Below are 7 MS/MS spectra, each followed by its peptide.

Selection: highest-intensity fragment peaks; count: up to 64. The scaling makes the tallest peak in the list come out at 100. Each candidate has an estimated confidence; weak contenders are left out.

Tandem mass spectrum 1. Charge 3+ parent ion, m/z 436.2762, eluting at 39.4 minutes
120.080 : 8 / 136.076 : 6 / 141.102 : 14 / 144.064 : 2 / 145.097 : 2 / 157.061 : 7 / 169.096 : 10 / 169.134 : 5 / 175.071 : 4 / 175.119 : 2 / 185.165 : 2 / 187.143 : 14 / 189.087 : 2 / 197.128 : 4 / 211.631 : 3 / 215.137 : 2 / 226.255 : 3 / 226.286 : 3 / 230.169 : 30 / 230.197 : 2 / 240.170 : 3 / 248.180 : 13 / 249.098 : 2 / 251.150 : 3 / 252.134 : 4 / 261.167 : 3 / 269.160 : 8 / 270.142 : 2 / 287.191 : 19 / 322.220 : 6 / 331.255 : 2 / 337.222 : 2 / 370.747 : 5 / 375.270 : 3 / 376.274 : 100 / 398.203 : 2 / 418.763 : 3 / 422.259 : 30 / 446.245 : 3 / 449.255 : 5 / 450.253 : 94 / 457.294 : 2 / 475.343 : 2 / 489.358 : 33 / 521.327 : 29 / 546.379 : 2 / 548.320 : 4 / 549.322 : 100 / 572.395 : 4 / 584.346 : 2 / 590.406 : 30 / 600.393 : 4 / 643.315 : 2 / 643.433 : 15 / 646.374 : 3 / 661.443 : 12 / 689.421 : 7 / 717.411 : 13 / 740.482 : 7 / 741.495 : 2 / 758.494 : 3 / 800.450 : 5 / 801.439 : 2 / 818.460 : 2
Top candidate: (+229.16)-GYVPATIK(+229.16)
Assignment confidence: 99%
Alternatives: n/a
Marked peaks:
b3: 549.322
y1: 376.274
b2: 450.253
y2: 489.358
y3: 590.406
whole tag: 230.169
a2: 422.259
a3: 521.327
b1: 287.191
y4-H2O: 643.433
int PA-CO: 141.102
int TI-CO: 187.143
b5: 717.411
y4: 661.443
int PA: 169.096
a5: 689.421
y5-H2O: 740.482
y4-H2O 2+: 322.220
imm. Y: 136.076
int VP-CO: 169.134
y5-H2O 2+: 370.747
b6-H2O: 800.450
int VP: 197.128
y3-H2O: 572.395
int PAT-H2O: 252.134
y5: 758.494
b4: 646.374
b6: 818.460
int TI: 215.137
int PAT: 270.142

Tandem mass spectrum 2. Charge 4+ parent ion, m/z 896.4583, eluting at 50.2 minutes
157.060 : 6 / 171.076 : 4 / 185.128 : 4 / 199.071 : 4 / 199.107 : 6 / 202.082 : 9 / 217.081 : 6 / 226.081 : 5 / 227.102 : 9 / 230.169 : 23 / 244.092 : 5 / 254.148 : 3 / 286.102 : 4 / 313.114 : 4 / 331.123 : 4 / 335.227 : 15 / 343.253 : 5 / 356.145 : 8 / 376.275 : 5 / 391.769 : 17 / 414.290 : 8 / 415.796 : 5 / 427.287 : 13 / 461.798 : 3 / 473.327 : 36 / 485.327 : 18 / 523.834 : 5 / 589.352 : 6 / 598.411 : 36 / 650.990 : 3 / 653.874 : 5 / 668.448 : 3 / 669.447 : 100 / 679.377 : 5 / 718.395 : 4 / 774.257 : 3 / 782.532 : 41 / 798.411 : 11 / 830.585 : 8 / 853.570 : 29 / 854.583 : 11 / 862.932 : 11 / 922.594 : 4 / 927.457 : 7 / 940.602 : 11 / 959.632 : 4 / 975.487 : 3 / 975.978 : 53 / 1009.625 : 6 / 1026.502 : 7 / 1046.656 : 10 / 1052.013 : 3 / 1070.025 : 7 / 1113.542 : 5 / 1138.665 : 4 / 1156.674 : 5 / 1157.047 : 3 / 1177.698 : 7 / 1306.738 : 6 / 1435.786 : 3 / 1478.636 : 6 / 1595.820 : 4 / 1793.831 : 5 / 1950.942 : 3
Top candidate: (+229.16)-LAALALASSENSSSTPEEC(+57.02)EEMSEK(+229.16)PK(+229.16)
Assignment confidence: 99%
Alternatives: n/a
Marked peaks:
b5: 669.447
y12 2+: 975.978
b6: 782.532
b4: 598.411
y2: 473.327
b7: 853.570
whole tag: 230.169
b3: 485.327
b8: 940.602
y9 2+: 798.411
y10 2+: 862.932
y5: 1046.656
int NS: 202.082
int PE: 227.102
y3: 830.585
int PEE: 356.145
b2: 414.290
y13 2+: 1026.502
y6: 1177.698
y11 2+: 927.457
y14 2+: 1070.025
y6 2+: 589.352
int TP: 199.107
y7: 1306.738
b9-H2O: 1009.625
int SE: 217.081
y3 2+: 415.796
y15 2+: 1113.542
y1: 376.275
y7 2+: 653.874
b1: 343.253
int EN-H2O: 226.081
b10: 1156.674
int EN: 244.092
y5 2+: 523.834
int SE-H2O: 199.071
int SEN-H2O: 313.114
y8 2+: 718.395
y9: 1595.820
b8-H2O: 922.594
int SEN: 331.123
b10-H2O: 1138.665
y4: 959.632
int AL: 185.128
y8: 1435.786
y12 3+: 650.990
y16 2+: 1157.047
int PEEC(+57.02)EE: 774.257
y12: 1950.942

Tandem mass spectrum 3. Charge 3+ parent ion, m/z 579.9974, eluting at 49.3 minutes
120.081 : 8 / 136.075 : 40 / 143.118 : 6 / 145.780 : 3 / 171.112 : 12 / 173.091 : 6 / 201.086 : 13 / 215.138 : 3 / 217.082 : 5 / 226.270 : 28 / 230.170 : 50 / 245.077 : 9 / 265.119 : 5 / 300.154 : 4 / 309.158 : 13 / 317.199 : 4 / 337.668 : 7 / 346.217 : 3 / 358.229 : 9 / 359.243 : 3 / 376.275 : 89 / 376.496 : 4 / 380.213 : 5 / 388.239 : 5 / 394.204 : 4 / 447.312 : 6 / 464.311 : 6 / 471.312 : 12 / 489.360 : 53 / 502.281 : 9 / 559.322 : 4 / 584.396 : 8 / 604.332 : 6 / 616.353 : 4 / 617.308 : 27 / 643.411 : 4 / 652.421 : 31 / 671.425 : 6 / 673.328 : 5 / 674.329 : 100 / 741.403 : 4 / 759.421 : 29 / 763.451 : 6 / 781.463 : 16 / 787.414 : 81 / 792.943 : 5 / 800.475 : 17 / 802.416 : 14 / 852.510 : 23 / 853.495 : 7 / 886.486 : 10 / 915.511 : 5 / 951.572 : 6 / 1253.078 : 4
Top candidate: (+229.16)-SANDGIVAEYLK(+229.16)
Assignment confidence: 99%
Alternatives: n/a
Marked peaks:
b5: 674.329
y1: 376.275
b6: 787.414
y2: 489.360
whole tag: 230.170
imm. Y: 136.075
y3: 652.421
a6: 759.421
b4: 617.308
y5: 852.510
y4: 781.463
int AE: 201.086
int GI: 171.112
b7: 886.486
b3: 502.281
y4-H2O: 763.451
y6: 951.572
int GI-CO: 143.118
int AE-CO: 173.091
b2: 388.239
b1: 317.199
int VAE: 300.154

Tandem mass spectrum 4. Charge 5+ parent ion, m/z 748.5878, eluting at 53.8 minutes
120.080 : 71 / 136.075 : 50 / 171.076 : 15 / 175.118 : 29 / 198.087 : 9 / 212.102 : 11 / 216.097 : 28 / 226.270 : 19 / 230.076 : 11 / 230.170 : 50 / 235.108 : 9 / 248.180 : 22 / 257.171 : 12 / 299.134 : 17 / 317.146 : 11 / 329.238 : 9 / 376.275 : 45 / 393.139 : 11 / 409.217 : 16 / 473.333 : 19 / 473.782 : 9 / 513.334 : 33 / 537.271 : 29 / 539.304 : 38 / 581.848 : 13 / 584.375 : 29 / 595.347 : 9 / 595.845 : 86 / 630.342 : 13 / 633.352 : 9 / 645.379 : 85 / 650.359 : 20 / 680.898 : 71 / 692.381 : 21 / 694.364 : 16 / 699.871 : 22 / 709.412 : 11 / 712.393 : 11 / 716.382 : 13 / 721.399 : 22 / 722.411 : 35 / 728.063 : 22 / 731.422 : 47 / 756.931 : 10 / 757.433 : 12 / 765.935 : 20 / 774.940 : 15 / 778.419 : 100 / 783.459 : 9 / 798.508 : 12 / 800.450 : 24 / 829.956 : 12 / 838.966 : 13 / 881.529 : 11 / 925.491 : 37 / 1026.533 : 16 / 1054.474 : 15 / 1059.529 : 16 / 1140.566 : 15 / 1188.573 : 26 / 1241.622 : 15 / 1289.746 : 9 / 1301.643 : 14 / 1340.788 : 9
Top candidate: (+229.16)-TK(+229.16)EEMIVATSQTSQYGGDLTNTFGAIQYAR
Assignment confidence: 99%
Alternatives: n/a
Marked peaks:
y7: 778.419
b6 2+: 595.845
b7 2+: 645.379
b8 2+: 680.898
imm. F: 120.080
imm. Y: 136.075
whole tag: 230.170
b9 2+: 731.422
b5 2+: 539.304
y8: 925.491
b9-H2O 2+: 722.411
y1: 175.118
y4: 537.271
int SQ: 216.097
y6: 721.399
b10-H2O 2+: 765.935
y5: 650.359
int TSQ-H2O: 299.134
y3: 409.217
y9: 1026.533
y11: 1241.622
y10: 1140.566
b10 2+: 774.940
b11 2+: 838.966
b11-H2O 2+: 829.956
int YGGD: 393.139
int TSQ: 317.146
int GGD: 230.076
b7: 1289.746
int SQ-H2O: 198.087
b4 2+: 473.782
int YA: 235.108

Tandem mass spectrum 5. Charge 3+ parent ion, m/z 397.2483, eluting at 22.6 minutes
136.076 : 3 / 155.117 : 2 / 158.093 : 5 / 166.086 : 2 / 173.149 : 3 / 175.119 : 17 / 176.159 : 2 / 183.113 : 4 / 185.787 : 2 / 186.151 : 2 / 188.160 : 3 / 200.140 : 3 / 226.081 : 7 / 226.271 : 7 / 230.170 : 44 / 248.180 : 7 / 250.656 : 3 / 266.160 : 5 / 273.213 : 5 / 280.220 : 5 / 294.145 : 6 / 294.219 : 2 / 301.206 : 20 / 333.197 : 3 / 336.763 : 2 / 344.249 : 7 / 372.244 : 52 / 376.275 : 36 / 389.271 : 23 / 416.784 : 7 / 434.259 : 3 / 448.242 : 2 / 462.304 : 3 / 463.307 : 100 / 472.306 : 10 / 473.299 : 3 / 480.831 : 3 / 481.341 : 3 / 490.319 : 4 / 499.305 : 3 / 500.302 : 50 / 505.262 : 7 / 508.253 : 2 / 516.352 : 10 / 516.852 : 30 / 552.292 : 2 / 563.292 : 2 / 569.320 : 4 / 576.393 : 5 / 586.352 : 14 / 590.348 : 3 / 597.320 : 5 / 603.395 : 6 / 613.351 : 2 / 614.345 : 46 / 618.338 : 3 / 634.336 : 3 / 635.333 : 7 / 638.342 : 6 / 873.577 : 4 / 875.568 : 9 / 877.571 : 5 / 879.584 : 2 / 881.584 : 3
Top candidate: (+229.16)-AAQNISK(+229.16)
Assignment confidence: 98%
Alternatives: n/a
Marked peaks:
y2: 463.307
b2: 372.244
b3: 500.302
b4: 614.345
whole tag: 230.170
y1: 376.275
b1: 301.206
a4: 586.352
a3: 472.306
a2: 344.249
y3: 576.393
b4-NH3: 597.320
a1: 273.213

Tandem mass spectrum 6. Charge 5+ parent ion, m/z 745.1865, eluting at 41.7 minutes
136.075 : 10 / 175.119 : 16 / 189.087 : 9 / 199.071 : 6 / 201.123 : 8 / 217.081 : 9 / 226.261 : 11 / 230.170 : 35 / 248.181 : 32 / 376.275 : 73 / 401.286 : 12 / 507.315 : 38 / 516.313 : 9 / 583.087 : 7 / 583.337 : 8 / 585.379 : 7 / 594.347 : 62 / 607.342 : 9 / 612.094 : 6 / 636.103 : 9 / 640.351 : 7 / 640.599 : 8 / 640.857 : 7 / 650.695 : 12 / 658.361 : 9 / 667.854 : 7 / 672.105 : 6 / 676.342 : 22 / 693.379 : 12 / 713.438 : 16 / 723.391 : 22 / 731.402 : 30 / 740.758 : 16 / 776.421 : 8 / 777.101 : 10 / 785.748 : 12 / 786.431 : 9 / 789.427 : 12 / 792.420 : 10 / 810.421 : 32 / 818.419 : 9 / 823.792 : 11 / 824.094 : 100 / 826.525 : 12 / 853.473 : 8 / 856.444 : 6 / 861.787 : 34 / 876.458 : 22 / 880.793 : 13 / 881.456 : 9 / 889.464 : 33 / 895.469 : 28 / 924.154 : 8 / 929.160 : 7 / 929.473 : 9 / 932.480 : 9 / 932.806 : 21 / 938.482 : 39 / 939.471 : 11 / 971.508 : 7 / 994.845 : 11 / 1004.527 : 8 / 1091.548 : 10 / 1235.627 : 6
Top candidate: (+229.16)-ESESVSK(+229.16)EEK(+229.16)EQNYDLTEVSESMK(+229.16)
Assignment confidence: 99%
Alternatives: n/a
Marked peaks:
b15 3+: 824.094
y1: 376.275
y3: 594.347
b18 3+: 938.482
y2: 507.315
whole tag: 230.170
b16 3+: 861.787
y5: 810.421
b13 3+: 731.402
b17 3+: 895.469
y4: 723.391
b11 3+: 650.695
b14 3+: 785.748
b12 3+: 693.379
imm. Y: 136.075
y5-H2O: 792.420
int SE: 217.081
int SE-CO: 189.087
b19 3+: 971.508
b8 2+: 667.854
b15 2+: 1235.627
int SE-H2O: 199.071

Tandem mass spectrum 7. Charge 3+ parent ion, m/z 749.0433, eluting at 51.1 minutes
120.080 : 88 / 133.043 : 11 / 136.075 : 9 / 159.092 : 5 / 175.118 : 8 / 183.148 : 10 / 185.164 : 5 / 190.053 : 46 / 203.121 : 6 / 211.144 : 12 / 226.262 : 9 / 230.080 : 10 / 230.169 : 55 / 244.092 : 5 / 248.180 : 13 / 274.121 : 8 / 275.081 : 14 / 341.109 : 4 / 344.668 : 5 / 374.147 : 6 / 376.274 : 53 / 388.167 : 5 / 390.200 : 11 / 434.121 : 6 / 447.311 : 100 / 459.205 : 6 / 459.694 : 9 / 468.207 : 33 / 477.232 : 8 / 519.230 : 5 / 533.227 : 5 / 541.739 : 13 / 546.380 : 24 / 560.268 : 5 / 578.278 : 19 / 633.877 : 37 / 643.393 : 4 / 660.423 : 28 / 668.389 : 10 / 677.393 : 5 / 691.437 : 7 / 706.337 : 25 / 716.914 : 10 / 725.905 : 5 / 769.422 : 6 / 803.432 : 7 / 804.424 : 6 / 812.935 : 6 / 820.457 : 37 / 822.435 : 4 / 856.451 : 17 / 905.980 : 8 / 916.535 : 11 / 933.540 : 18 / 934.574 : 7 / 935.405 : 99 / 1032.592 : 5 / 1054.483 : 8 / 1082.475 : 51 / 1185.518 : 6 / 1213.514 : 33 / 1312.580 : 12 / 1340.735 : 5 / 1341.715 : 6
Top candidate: (+229.16)-C(+57.02)STQNDFMVIC(+57.02)NVAK(+229.16)
Assignment confidence: 99%
Alternatives: n/a
Marked peaks:
y2: 447.311
b6: 935.405
imm. F: 120.080
whole tag: 230.169
y1: 376.274
b7: 1082.475
y5: 820.457
b8: 1213.514
y4: 660.423
b4: 706.337
y3: 546.380
b3: 578.278
y6: 933.540
int C(+57.02)N: 275.081
b9: 1312.580
imm. C(cam): 133.043
b1: 390.200
b2: 477.232
a7: 1054.483
int IC(+57.02): 274.121
y5-NH3: 803.432
a8: 1185.518
int C(+57.02)NV: 374.147
int IC(+57.02)N: 388.167
b3-H2O: 560.268
y4-NH3: 643.393

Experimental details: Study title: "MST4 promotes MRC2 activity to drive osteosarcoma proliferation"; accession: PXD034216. In terms of species, the sample is from Homo sapiens. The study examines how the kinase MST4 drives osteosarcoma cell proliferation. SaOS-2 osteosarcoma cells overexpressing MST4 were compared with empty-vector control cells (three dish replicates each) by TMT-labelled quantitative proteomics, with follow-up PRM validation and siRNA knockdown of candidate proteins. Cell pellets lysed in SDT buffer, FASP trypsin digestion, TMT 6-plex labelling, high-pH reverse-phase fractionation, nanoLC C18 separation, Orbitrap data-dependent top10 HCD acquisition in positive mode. Sample conditions: strain: SaOS-2; material: osteosarcoma cells; tmt mix: MST4 overexpression and empty vector control, three replicates each. Digestion enzyme: trypsin. For these measurements the instrument was Orbitrap Fusion and fragmentation was done by HCD.